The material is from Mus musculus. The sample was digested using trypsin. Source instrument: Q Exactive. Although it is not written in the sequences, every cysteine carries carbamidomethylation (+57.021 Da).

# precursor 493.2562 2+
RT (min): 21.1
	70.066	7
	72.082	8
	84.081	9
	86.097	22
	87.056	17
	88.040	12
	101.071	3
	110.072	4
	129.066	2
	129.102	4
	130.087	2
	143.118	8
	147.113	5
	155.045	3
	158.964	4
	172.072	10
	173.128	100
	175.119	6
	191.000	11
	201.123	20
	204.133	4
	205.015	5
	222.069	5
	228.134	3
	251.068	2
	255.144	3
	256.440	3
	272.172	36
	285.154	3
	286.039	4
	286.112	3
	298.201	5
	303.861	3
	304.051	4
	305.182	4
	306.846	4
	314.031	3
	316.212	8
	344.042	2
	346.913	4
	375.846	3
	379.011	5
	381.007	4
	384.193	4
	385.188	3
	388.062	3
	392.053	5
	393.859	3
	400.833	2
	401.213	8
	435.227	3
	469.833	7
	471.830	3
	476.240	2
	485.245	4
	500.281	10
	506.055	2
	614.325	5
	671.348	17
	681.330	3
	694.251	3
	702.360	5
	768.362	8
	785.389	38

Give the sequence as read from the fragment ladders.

For precursor m/z 493.2562 and charge 2+: neutral mass 984.498 Da.

y ladder as read from the C-terminus, with water plus a proton (19.018) as the base:
y1 175.119: +156.101 = R
y2 272.172: +97.053 = P
y3 401.213: +129.041 = E
y4 500.281: +99.068 = V
y5 614.325: +114.044 = N
y6 671.348: +57.023 = G
y7 785.389: +114.041 = N
MH+ - last y ion: 200.12 = tentatively L/I + S, or T + V, order unknown

Reading, N- to C-terminus: <200.12>NGNVEPR (unresolved stretches are given as masses).

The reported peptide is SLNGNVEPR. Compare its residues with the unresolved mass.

Gap 200.12 -> SL (200.116)
Calculated mass 984.499 Da; observed 984.498 Da.

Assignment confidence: 0.99
Fragment matches:
m/z 173.128: a2+
m/z 785.389: y7+
m/z 272.172: y2+
m/z 86.097: Imm-L/I
m/z 201.123: b2+
m/z 671.348: y6+
m/z 87.056: Imm-N
m/z 500.281: y4+
m/z 172.072: int(NG)
m/z 401.213: y3+
m/z 72.082: Imm-V
m/z 768.362: y7-NH3+
m/z 70.066: Imm-P
m/z 175.119: y1+
m/z 614.325: y5+
m/z 228.134: int(LN)
m/z 285.154: int(LNG)
m/z 255.144: y2-NH3+